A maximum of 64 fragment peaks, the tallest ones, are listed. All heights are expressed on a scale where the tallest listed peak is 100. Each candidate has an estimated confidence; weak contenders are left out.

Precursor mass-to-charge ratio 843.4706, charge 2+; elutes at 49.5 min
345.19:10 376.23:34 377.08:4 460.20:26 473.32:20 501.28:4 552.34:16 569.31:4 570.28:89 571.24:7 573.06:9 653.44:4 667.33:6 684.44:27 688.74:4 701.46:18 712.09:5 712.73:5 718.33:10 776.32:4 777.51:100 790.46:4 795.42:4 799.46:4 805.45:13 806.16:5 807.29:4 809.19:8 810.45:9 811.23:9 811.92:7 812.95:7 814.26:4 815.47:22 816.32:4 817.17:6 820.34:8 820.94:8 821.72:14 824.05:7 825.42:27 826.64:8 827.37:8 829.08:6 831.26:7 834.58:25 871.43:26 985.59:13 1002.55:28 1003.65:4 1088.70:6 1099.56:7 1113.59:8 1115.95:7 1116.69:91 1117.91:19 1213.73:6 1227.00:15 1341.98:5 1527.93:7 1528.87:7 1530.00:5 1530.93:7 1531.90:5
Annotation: {"376.23": "y1 +K(tmt)", "473.32": "y2 +P", "570.28": "y3 +P", "684.44": "y4 +N", "815.47": "y5 +M", "985.59": "y6 +K(ac)", "1113.59": "y7 +Q", "345.19": "b1 +(tmt)-D", "460.20": "b2 +D", "701.46": "b4 +IQ", "871.43": "b5 +K(ac)", "1002.55": "b6 +M", "1116.69": "b7 +N", "1213.73": "b8 +P", "552.34": "y3-H2O", "667.33": "y4-NH3", "1099.56": "b7-NH3", "834.58": "prec-H2O++", "377.08": "y1 isotope", "571.24": "y3 isotope", "816.32": "y5 isotope", "1003.65": "b6 isotope"}
Possible identities:
1. (tmt)-DDIQK(ac)MNPPK(tmt): 99%
Formula: C68[13C]8H126N16[15N]2O22S; Monoisotopic mass: 1684.9224 Da; Precursor error: +2.5 ppm; Explained intensity: 55%; Bond coverage: 9 of 9; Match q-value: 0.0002; Measured neutral mass: 1684.927 Da

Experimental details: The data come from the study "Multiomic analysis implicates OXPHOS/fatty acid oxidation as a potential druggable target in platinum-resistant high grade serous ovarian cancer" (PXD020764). Sample source (organism): Homo sapiens. enzyme=trypsin. Fragmentation: CID; instrument: Orbitrap Fusion. Fragment tolerance: 0.5 m/z.